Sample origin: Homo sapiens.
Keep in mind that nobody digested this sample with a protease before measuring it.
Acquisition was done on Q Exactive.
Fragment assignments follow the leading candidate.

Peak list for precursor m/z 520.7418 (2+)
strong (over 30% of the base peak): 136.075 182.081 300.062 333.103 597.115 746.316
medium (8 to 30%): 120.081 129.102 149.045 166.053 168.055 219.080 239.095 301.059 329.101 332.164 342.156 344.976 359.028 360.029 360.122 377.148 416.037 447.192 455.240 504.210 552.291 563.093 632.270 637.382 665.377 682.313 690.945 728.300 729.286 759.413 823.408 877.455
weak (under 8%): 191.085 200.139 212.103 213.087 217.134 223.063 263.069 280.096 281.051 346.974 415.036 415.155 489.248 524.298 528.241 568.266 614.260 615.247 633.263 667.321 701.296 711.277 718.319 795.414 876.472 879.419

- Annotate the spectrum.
  - y1, 182.081
- b2, 219.080
- b3, 332.164
- b4, 447.192
- b5, 504.210
- b6, 632.270
- b7, 746.316
- b6-H2O, 614.260
- b6-NH3, 615.247
- b7-CH4SO, 682.313
- b7-H2O, 728.300
- b7-NH3, 729.286
- a2, 191.085
- a7, 718.319
- internal-DGQN, 415.155
- immonium Y, 136.075

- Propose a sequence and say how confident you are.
    M(+15.99)ALDGQNIY | 0.99
Probably co-isolated: LPHGFLPNM(+15.99)/2 at m/z 521.27, with y1 166.053, y2 280.096, y3 377.148, b5 552.291, b6 665.377, b8 876.472